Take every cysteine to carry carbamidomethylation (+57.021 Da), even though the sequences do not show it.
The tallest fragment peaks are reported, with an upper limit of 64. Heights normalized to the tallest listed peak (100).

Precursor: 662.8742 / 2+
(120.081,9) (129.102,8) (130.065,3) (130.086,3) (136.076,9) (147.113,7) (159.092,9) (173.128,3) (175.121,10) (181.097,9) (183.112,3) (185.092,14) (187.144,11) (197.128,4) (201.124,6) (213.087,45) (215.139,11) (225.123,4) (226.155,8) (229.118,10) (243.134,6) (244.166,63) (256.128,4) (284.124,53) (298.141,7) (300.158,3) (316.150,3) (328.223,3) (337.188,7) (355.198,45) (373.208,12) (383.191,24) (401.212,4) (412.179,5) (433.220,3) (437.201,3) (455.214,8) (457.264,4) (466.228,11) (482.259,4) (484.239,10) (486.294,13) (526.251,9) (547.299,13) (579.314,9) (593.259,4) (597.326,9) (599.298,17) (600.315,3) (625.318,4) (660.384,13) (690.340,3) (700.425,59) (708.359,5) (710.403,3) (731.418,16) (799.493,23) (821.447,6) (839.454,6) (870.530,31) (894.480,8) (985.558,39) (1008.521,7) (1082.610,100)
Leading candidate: (+27.99)-TLPDAVTIIEPK
Probability correct: 75%
Next best: T(+27.99)LPDAVTIIEPK (10%)
Localization is not certain.
Protein: 40S ribosomal protein S3 (SMACR_01921, A0A8S8ZF38)
Position in protein: 206-217
Species: Sordaria macrospora
Observed mass: 1323.734 Da
Annotated peaks under the best match:
(120.081,9) [none] (129.102,8) [y1-H2O] (130.065,3) [none] (130.086,3) [y1-NH3] (136.076,9) [none] (147.113,7) [y1] (159.092,9) [none] (173.128,3) [internal-VT-CO] (175.121,10) [none] (181.097,9) [none] (183.112,3) [internal-VT-H2O] (185.092,14) [internal-PD-CO] (187.144,11) [none] (197.128,4) [none] (201.124,6) [internal-VT] (213.087,45) [internal-PD] (215.139,11) [a2] (225.123,4) [b2-H2O] (226.155,8) [y2-H2O] (229.118,10) [none] (243.134,6) [b2] (244.166,63) [y2] (256.128,4) [none] (284.124,53) [internal-PDA] (298.141,7) [none] (300.158,3) [none] (316.150,3) [none] (328.223,3) [internal-TII] (337.188,7) [none] (355.198,45) [y3-H2O] (373.208,12) [y3] (383.191,24) [internal-PDAV] (401.212,4) [none] (412.179,5) [none] (433.220,3) [none] (437.201,3) [b4-H2O] (455.214,8) [b4] (457.264,4) [internal-TIIE] (466.228,11) [none] (482.259,4) [none] (484.239,10) [internal-PDAVT] (486.294,13) [y4] (526.251,9) [b5] (547.299,13) [none] (579.314,9) [none] (593.259,4) [none] (597.326,9) [a6] (599.298,17) [none] (600.315,3) [none] (625.318,4) [b6] (660.384,13) [none] (690.340,3) [none] (700.425,59) [y6] (708.359,5) [b7-H2O] (710.403,3) [none] (731.418,16) [none] (799.493,23) [y7] (821.447,6) [b8-H2O] (839.454,6) [b8] (870.530,31) [y8] (894.480,8) [none] (985.558,39) [y9] (1008.521,7) [none] (1082.610,100) [y10]

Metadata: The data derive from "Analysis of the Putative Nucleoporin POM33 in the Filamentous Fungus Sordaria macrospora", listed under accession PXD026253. organism=Sordaria macrospora. The sample: material: mycelium; medium: biomalt maize medium (BMM), liquid; time: 3 days growth; extract: anti-TagRFP-T pulldown, in-gel tryptic digest. Peptides were generated by digestion with trypsin. The peptides were measured on Q Exactive HF. Where isotope peaks gave a fragment's charge, it was converted to its singly charged m/z.